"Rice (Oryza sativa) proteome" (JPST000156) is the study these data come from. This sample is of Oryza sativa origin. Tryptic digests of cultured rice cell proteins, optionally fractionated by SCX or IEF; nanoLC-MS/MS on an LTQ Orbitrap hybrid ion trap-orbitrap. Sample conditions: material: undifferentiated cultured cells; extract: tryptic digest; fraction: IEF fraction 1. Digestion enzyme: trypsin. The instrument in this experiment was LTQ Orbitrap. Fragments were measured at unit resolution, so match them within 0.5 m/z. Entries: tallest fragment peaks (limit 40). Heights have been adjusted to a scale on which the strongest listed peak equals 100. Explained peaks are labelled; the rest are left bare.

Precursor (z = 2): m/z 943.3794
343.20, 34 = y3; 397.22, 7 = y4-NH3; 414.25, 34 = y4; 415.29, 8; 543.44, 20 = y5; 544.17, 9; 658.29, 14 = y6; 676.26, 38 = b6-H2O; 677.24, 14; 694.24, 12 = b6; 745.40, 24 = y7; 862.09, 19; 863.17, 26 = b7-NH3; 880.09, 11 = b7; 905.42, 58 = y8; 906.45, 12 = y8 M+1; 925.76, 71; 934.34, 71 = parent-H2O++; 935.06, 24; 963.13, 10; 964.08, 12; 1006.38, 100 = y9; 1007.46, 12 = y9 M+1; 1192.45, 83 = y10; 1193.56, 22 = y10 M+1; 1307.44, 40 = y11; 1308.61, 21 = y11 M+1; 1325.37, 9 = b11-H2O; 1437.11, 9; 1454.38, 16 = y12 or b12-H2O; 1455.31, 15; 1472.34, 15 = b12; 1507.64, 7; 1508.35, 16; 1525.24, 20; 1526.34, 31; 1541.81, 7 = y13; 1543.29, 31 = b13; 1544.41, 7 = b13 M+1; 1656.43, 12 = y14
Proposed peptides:
1. QTDSFDWTC[+57.0215]SDEAPAR (99%)
PTMs: carbamidomethylation on C9
Formula: C78H112N22O31S
Theoretical neutral mass: 1884.7585 Da
Share of listed intensity explained: 73%
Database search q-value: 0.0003
Measured neutral mass: 1884.744 Da